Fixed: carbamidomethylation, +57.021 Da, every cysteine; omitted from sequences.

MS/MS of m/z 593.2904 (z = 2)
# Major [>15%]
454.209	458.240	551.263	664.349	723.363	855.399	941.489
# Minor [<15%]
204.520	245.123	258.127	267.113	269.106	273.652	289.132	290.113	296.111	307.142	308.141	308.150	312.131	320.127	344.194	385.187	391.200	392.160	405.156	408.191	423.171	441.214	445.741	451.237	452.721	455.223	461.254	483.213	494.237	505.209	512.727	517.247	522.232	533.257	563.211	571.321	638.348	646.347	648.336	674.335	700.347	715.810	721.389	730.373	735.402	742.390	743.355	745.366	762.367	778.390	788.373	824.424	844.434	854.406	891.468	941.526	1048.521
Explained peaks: 307.14 is y2 +CK; 454.21 is y3 +F; 551.26 is y4 +P; 664.35 is y5 +I; 778.39 is y6 +N; 891.47 is y7 +L; 408.19 is b3 +M[Oxidation]FL; 522.23 is b4 +N; 289.13 is y2-H2O; 290.11 is y2-NH3; 344.19 is b3-CH4SO; 458.24 is b4-CH4SO; 505.21 is b4-NH3; 571.32 is b5-CH4SO; 267.11 is a2; 494.24 is a4; 405.16 is int(PFC)
Matches:
* M[Oxidation]FLNIPFCK (99%)
Mods: oxidation on M1
Error: -5.0 ppm
Intensity explained: 48%
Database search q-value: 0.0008
Source protein: Vitellogenin 3, phosvitinless (vtg3, A0A8D0AVN1)
Protein positions: 418-426
Neutral mass: 1184.566 Da
Residues whose order the peaks leave open: M1-F2, C8-K9

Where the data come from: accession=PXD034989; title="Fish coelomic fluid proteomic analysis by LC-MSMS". Whole fluids stacked on NuPAGE gel and in-gel trypsin digested; HPLC fractions digested in solution. nanoLC on Aurora C18 column with 120 min (fluids) or 40 min (fractions) gradient, timsTOF Pro PASEF DDA. The proteins had been digested by trypsin. Recorded on timsTOF Pro.